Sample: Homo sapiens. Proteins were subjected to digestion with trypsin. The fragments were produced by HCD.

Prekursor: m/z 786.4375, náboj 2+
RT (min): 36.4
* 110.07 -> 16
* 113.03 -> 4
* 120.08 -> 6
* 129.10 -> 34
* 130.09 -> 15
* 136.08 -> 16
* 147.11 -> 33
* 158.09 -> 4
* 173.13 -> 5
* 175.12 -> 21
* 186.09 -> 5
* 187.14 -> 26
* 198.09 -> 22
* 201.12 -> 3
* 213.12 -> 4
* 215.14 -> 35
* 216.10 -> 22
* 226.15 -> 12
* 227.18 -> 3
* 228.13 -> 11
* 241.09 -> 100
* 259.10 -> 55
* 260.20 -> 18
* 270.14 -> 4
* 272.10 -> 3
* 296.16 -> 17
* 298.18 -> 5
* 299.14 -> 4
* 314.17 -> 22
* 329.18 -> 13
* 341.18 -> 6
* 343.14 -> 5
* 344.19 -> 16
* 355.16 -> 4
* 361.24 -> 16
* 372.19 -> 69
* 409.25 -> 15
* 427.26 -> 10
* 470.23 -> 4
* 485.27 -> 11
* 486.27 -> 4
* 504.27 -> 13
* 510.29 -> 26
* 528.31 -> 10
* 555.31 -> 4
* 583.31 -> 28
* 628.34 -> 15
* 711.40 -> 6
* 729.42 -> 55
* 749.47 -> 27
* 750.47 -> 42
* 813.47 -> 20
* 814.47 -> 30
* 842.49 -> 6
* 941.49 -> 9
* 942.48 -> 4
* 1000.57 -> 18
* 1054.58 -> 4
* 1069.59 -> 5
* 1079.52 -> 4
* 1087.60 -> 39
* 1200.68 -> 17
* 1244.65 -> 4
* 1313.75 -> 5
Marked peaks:
| m/z | ion |
|---|---|
| 129.10 | y1-18 |
| 130.09 | y1-17 |
| 147.11 | y1 |
| 173.13 | internal LS-28 |
| 187.14 | internal TL-28 |
| 201.12 | internal LS |
| 215.14 | internal TL |
| 226.15 | internal PK |
| 227.18 | internal LL |
| 241.09 | b2-18 |
| 259.10 | b2 |
| 260.20 | y2 |
| 341.18 | internal PKD |
| 344.19 | a3 |
| 355.16 | b3-17 |
| 372.19 | b3 |
| 470.23 | internal PKDE |
| 485.27 | b4 |
| 504.27 | y4 |
| 583.31 | b11-18(2+) |
| 711.40 | y6-18 |
| 729.42 | y6 |
| 842.49 | y7 |
| 1000.57 | y9 |
| 1069.59 | y10-18 |
| 1087.60 | y10 |
| 1200.68 | y11 |
| 1313.75 | y12 |
Best match: (carb)-SQLLSGTLPKDELK
Confidence in the match: almost certain
Mods: carbamylation on the N-terminus
Calculated mass: 1570.8566 Da
Cleavages seen: 9 of 13
Source protein: Dedicator of cytokinesis protein 2 (DOCK2, Q92608)
Position in protein: 129-142
Taxon: Homo sapiens